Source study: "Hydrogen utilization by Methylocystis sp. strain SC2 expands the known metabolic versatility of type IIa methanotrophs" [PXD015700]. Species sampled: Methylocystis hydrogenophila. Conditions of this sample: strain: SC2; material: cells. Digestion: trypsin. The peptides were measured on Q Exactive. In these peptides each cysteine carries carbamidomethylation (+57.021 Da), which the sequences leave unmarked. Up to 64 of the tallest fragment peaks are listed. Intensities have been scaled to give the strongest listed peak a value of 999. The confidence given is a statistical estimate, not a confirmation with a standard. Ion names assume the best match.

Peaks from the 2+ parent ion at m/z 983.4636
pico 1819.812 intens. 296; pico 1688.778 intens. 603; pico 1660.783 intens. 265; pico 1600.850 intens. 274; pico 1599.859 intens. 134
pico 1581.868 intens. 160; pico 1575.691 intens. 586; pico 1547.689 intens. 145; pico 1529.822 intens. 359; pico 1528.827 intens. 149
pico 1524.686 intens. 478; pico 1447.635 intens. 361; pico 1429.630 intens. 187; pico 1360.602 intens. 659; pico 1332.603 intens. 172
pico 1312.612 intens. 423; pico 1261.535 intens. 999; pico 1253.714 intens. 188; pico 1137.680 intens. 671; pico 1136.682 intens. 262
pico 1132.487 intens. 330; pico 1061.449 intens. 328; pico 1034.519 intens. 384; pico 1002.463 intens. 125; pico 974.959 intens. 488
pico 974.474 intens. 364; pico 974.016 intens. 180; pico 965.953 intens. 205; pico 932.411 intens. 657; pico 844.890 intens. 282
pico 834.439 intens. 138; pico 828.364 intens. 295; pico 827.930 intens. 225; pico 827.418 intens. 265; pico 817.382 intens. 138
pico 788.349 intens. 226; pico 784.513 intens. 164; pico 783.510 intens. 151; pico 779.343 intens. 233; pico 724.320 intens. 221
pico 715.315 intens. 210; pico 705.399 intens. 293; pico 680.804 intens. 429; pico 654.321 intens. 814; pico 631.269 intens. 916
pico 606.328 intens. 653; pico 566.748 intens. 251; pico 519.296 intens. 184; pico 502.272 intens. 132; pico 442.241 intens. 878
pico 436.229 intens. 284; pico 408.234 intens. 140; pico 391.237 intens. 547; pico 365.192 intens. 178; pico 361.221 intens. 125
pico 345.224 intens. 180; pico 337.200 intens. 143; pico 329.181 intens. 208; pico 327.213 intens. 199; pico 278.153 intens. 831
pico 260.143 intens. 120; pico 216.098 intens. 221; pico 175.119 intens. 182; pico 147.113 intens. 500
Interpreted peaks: 147.11 -> y1 +K | 278.15 -> y2 +M | 391.24 -> y3 +I | 519.30 -> y4 +Q | 606.33 -> y5 +S | 705.40 -> y6 +V | 834.44 -> y7 +E | 1034.52 -> y9 +EA | 1312.61 -> y11 +YD | 1524.69 -> y13 +PD | 327.21 -> b3 +GLR | 442.24 -> b4 +D | 654.32 -> b6 +PD | 817.38 -> b7 +Y | 932.41 -> b8 +D | 1061.45 -> b9 +E | 1132.49 -> b10 +A | 566.75 -> b10^2 | 1261.54 -> b11 +E | 631.27 -> b11^2 | 1360.60 -> b12 +V | 680.80 -> b12^2 | 1447.64 -> b13 +S | 724.32 -> b13^2 | 1575.69 -> b14 +Q | 788.35 -> b14^2 | 1688.78 -> b15 +I | 844.89 -> b15^2 | 1819.81 -> b16 +M | 260.14 -> y2-H2O | 502.27 -> y4-NH3 | 1429.63 -> b13-H2O | 715.32 -> b13-H2O^2 | 779.34 -> b14-H2O^2 | 1332.60 -> a12 | 1547.69 -> a14 | 1660.78 -> a15 | 974.96 -> precursor-NH3^2 | 216.10 -> internal-SQ | 329.18 -> internal-SQI
First choice: GLRDPDYDEAEVSQIMK (prob. 99%)
Formula: C83H132N22O31S; Calculated monoisotopic mass: 1964.9150 Da; Backbone bonds with an ion: 13 of 16; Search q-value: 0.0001; From protein: Arginine biosynthesis bifunctional protein ArgJ (argJ, A0ABX6EEW3); Observed mass: 1964.913 Da; Residues whose order the peaks leave open: G1-R3, P5-D6